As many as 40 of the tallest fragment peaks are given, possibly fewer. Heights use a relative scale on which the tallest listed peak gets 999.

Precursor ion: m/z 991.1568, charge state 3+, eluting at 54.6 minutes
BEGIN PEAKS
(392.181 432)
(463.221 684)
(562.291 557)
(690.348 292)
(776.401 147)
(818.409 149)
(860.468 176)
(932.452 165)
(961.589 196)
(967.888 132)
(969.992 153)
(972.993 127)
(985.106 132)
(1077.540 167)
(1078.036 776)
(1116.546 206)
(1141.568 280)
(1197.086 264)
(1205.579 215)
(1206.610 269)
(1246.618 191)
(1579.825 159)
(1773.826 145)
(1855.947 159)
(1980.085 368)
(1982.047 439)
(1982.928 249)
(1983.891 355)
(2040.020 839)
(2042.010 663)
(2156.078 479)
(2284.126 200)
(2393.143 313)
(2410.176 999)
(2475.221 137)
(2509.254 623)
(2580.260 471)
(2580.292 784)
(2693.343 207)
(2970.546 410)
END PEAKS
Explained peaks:
* 961.589 = y9
* 1855.947 = y16
* 2040.020 = y18 +PS
* 1077.540 = y19^2 +N
* 1141.568 = y20^2 +Q
* 2410.176 = y21 +Q
* 2509.254 = y22 +V
* 2580.292 = y23 +A
* 392.181 = b3 +DYL
* 463.221 = b4 +A
* 562.291 = b5 +V
* 690.348 = b6 +Q
* 818.409 = b7 +Q
* 932.452 = b8 +N
* 1116.546 = b10 +PS
* 2393.143 = y21-17
* 1197.086 = y21-17^2
* 1246.618 = y22-17^2
Best match: DYLAVQQNPSENDLYEMGFVAAQLKK
Estimated probability: 90%
Molecular formula: C132H203N33O43S
Precursor error: +1.8 ppm
Cleavages seen: 8 of 25
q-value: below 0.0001
From protein: Outer membrane protein assembly factor BamD (bamD, A0A3M7TGE9)
Taxon: Chryseobacterium nematophagum
Stretches of unproven order: D1-L3, P9-S10, E11-M17, G18-K26

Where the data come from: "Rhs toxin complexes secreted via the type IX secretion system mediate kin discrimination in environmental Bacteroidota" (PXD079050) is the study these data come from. The sample was taken from Chryseobacterium nematophagum. Sample conditions: material: culture supernatant (secreted proteins); time: overnight culture; extract: TCA precipitation. Digest: trypsin. The experiment used timsTOF HT as its mass spectrometer.